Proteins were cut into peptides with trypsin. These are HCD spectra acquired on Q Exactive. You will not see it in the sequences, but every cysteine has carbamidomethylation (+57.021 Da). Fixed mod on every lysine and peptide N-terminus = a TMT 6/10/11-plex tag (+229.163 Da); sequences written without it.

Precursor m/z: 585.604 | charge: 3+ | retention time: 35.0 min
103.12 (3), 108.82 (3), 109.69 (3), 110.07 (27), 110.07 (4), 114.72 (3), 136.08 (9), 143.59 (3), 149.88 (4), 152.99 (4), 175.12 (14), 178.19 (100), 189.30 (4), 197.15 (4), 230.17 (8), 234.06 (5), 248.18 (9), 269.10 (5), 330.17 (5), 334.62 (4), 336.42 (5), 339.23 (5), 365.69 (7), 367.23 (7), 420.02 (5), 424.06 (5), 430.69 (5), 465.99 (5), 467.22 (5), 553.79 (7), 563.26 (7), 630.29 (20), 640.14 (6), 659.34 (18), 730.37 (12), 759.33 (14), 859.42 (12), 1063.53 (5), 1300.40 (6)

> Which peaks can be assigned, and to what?
175.12 (y1+ +R); 467.22 (y3+ +YE); 630.29 (y4+ +Y); 759.33 (y5+ +E); 367.23 (b1+ +H); 659.34 (b3+ +YE); 330.17 (b3++); 730.37 (b4+ +A); 365.69 (b4++); 859.42 (b5+ +E); 563.26 (b7++ +HE); 339.23 (a1+); 110.07 (H immonium); 136.08 (Y immonium); 230.17 (whole tag)

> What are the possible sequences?
HYEAEHEYYER - secure

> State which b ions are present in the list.
b1, b3, b4, b5 and b7.

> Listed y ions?
y1, y3, y4 and y5.

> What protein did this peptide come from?
EPM2A-interacting protein 1 (EPM2AIP1, Q7L775), residues 57 to 67.